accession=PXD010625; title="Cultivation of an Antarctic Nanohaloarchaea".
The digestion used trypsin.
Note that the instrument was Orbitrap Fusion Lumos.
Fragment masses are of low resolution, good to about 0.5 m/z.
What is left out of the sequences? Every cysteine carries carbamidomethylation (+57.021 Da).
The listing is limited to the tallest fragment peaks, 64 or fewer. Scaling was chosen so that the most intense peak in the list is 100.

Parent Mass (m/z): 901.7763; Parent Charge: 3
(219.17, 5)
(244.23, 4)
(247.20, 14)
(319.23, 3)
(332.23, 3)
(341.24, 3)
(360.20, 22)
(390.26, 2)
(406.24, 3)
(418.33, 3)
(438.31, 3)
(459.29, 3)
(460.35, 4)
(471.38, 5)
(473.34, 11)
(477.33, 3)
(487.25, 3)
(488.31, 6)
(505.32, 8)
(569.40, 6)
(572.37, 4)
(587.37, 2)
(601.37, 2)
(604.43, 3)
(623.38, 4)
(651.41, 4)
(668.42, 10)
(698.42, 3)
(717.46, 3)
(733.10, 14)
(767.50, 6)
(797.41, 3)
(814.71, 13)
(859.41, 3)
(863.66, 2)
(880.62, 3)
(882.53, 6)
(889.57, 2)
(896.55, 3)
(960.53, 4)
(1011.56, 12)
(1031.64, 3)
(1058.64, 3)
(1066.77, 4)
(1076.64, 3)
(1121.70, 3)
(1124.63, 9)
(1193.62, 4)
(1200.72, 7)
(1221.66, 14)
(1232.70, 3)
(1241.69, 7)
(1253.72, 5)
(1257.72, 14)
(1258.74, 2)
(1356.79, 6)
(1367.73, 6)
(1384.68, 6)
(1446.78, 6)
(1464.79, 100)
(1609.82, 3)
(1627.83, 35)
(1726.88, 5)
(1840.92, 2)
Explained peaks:
* 219.17 = a_2
* 244.23 = y_2
* 247.20 = b_2
* 332.23 = a_3
* 360.20 = b_3
* 438.31 = y_4
* 473.34 = b_4
* 569.40 = y_5
* 572.37 = b_5
* 651.41 = y_6-17
* 668.42 = y_6
* 698.42 = b_7-18
* 733.10 = y_13^2+
* 767.50 = y_7
* 814.71 = y_14^2+
* 882.53 = y_8
* 1011.56 = y_9
* 1058.64 = b_10-18
* 1066.77 = y_19^2+
* 1076.64 = b_10
* 1124.63 = y_10
* 1221.66 = b_11-18 or b_22-18^2+
* 1253.72 = y_11
* 1367.73 = y_12
* 1446.78 = y_13-18
* 1464.79 = y_13
* 1609.82 = y_14-18
* 1627.83 = y_14
* 1726.88 = y_15
* 1840.92 = y_16
Possible sequences:
  DMILVSGFNVYPNEIEDVVMGHPK	99%
Mods: none; Formula: C121H187N29O37S2; Monoisotopic mass: 2702.3084 Da; Precursor error: -0.5 ppm; Explained intensity: 71%; Residues the ladder does not order: D1-M2, S6-F8, G21-H22, P23-K24